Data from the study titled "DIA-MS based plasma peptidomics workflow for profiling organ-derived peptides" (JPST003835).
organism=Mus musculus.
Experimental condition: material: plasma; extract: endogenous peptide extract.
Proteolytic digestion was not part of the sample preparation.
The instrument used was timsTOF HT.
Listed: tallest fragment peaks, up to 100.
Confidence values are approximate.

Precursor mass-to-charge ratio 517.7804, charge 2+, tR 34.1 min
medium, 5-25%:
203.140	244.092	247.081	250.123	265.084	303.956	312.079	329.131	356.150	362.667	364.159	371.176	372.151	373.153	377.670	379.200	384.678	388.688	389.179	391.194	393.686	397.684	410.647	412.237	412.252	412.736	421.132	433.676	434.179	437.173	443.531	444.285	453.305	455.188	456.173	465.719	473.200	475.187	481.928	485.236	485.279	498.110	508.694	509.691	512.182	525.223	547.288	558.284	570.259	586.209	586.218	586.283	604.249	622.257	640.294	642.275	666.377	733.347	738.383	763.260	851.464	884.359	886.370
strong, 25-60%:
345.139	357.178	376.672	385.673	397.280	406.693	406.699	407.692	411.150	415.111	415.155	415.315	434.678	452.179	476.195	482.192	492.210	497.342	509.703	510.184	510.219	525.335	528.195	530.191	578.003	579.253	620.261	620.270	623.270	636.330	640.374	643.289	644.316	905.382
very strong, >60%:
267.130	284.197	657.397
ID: IGIIQDQTF
Certainty: 0.95
PTMs: none
Formula: C47H75N11O15
Calculated mass: 1033.5444 Da
Matched intensity: 16%
Cleavages seen: 5 of 8
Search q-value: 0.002
From protein: Toll-like receptor 5 (Tlr5, Q9JLF7)
Position in protein: 373-381
Species: Mus musculus
Observed mass: 1033.546 Da
Ions assigned:
- 267.130: y2
- 284.197: b3
- 492.210: y4-H2O
- 640.374: b6
- 510.219: y4
- 397.280: b4
- 525.335: b5
- 620.270: y5-H2O
- 497.342: a5
- 733.347: y6-H2O
- 851.464: b8-H2O